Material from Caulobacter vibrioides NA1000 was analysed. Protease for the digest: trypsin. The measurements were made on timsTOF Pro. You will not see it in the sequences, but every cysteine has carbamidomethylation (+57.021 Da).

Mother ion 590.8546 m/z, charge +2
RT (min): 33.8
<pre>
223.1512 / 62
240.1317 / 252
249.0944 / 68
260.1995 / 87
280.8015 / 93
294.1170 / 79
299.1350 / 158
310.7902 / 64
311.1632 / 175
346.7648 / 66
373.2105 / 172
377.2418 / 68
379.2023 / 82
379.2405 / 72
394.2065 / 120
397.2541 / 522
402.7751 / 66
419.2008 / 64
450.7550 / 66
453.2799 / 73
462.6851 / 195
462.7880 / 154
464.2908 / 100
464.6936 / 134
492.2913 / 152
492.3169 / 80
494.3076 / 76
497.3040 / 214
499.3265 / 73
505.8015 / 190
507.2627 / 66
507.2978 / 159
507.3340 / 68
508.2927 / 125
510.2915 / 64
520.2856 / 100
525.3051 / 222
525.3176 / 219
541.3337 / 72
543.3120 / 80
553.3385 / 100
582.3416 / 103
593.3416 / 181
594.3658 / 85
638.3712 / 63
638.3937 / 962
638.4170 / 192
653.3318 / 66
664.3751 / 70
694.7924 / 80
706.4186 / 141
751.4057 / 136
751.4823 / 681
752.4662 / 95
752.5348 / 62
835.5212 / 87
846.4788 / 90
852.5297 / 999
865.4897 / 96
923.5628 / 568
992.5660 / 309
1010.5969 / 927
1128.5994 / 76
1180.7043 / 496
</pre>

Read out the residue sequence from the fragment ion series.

At charge 2+, a precursor m/z of 590.8546 gives a neutral mass of 1179.695 Da.

y ladder, starting at 19.018 for water plus a proton, read from the C-terminus:
y2 260.1995: +241.1817 = a gap that fits K + L/I (order open)
y3 397.2541: +137.0546 = H
y4 525.3176: +128.0635 = Q
y5 638.3937: +113.0761 = L/I
y6 751.4823: +113.0886 = L/I
y7 852.5297: +101.0474 = T
y8 923.5628: +71.0331 = A
y9 1010.5969: +87.0341 = S
The gap from the last y ion to the whole peptide (MH+) is 170.11, which corresponds to a gap that fits A + V, or G + L/I (order open)

Result: [gap 170.11]SATLLQH[gap 241.1817], incomplete where a mass is shown. L is written for L/I.

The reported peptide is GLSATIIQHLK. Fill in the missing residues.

- GL: calculated 170.106, observed 170.11
- LK: calculated 241.179, observed 241.1817
Total: 1179.698 Da calculated, 1179.695 Da from the precursor.

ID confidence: 0.99
Peaks accounted for: 260.20 is y2, 397.25 is y3, 525.32 is y4, 638.39 is y5, 751.48 is y6, 852.53 is y7, 923.56 is y8, 1010.60 is y9, 505.80 is y9^2+, 543.31 is b6, 508.29 is y4-17, 453.28 is y8-18^2+, 553.34 is y10-18^2+, 240.13 is b3-18, 525.31 is b6-18, 582.34 is parent-17^2+, 1180.70 is parent, 492.29 is IIQH internal